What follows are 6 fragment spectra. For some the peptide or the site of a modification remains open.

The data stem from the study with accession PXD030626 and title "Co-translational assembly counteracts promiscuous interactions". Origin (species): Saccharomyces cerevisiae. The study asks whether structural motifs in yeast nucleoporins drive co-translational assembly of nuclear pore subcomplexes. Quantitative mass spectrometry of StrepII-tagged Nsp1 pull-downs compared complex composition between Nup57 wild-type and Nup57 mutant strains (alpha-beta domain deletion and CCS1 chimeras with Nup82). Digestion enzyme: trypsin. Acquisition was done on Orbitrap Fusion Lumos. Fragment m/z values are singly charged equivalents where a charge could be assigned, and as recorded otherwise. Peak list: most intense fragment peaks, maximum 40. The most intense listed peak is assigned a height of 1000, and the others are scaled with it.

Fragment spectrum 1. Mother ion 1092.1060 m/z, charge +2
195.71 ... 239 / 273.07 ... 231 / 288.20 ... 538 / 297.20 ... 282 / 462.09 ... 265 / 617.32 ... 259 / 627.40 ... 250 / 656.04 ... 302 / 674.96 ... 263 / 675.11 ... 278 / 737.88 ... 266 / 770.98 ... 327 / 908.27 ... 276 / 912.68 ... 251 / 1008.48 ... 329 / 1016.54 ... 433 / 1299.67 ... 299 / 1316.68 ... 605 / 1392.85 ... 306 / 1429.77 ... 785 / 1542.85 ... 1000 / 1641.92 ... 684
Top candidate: VNNTLVILNSVNDLSALDLR, probability 90%
Precursor mass error: +0.8 ppm | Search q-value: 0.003 | Neutral mass: 2182.197 Da
Fragment ions:
1542.85	y14
1429.77	y13
1641.92	y15
1316.68	y12
288.20	y2
1016.54	y9

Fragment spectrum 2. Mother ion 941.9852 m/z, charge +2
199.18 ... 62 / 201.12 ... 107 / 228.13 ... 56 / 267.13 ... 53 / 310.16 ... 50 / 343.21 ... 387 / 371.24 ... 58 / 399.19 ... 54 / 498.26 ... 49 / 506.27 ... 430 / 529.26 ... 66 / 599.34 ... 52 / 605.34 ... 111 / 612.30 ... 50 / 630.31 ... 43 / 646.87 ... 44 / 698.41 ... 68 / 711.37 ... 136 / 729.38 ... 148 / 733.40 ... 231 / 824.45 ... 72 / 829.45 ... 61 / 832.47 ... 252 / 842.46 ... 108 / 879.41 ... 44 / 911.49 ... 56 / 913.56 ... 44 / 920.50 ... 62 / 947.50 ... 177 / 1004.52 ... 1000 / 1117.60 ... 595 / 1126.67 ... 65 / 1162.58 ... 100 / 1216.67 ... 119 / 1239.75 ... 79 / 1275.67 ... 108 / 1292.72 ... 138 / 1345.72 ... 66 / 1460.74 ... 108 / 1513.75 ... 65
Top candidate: KLDEIVMEGFLNNLTF, probability 90%
Precursor mass error: +0.6 ppm | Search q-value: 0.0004 | Neutral mass: 1881.956 Da
Fragment ions:
1275.67	b11
1162.58	b10
698.41	b6
829.45	b7
267.13	y2
599.34	b5

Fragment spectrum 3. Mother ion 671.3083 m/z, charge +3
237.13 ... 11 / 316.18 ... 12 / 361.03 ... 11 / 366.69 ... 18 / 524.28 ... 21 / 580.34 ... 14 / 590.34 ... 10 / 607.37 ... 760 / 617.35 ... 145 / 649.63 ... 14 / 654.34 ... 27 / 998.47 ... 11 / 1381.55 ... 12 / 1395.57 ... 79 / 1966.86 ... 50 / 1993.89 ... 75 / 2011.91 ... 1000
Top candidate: LMKIMDVQQQQEAM(ox)SSE, probability 45% / another sequence or form, probability 55%
Neutral mass: 2010.903 Da
Fragment ions:
2011.91	precursor
617.35	b5
1395.57	y12
366.69	b6 2+

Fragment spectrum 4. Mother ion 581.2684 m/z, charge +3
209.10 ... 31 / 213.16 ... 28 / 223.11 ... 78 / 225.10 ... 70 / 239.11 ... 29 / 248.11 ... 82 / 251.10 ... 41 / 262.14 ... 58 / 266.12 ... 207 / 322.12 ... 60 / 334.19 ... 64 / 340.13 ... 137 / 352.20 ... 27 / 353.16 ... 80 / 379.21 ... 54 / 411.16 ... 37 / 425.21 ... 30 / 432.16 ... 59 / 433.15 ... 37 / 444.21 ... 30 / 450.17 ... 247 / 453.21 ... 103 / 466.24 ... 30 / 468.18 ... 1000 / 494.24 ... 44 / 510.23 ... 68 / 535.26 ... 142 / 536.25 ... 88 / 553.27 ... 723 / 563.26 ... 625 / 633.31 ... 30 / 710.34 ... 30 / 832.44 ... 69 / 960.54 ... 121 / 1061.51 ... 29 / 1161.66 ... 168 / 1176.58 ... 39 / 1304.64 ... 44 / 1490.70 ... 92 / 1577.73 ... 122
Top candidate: YSADQSNDKVELEDK via the M+1 peak, probability 90%
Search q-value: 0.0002 | Neutral mass: 1740.783 Da (M+1 peak)
Fragment ions:
1577.73	y14
1490.70	y13
223.11	a2
262.14	y2
1304.64	y11
251.10	b2
1176.58	y10
633.31	y5
710.34	y12 2+

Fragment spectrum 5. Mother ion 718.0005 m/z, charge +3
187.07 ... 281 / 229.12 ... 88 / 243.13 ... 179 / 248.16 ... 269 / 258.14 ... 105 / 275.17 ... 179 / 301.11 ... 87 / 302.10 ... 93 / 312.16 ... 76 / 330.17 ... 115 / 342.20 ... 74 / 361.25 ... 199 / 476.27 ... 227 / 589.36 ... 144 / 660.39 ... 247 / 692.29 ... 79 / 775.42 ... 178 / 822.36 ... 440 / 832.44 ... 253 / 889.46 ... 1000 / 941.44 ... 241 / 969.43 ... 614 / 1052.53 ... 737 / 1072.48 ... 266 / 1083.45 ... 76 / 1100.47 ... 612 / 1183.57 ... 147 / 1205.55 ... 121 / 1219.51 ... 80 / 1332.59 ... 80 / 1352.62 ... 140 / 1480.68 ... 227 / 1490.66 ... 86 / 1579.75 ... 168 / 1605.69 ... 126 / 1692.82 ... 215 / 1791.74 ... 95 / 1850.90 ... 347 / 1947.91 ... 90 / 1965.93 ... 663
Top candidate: unidentified
Neutral mass: 2150.980 Da

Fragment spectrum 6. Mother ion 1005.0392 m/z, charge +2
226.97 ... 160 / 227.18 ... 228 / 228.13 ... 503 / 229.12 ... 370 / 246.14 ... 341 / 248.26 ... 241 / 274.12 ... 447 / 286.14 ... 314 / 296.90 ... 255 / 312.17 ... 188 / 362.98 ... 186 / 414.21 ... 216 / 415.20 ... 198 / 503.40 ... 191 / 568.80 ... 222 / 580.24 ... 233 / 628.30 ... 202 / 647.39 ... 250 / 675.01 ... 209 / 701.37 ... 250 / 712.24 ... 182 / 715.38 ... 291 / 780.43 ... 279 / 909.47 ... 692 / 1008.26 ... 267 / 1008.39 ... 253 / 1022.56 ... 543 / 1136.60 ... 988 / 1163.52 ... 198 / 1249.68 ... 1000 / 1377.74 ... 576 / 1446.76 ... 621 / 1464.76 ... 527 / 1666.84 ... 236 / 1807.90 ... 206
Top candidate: IITHSLDELNLQSWLNL, probability 99%
Precursor mass error: +0.5 ppm | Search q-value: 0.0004 | Neutral mass: 2008.064 Da
Fragment ions:
1249.68	b11
1136.60	b10
909.47	b8
1446.76	b13-H2O
1377.74	b12
1022.56	b9
1464.76	b13
228.13	y2-H2O
274.12	SW internal
229.12	y2-NH3
246.14	y2
780.43	b7
647.39	b6-H2O
227.18	b2
568.80	b10 2+
414.21	WLN internal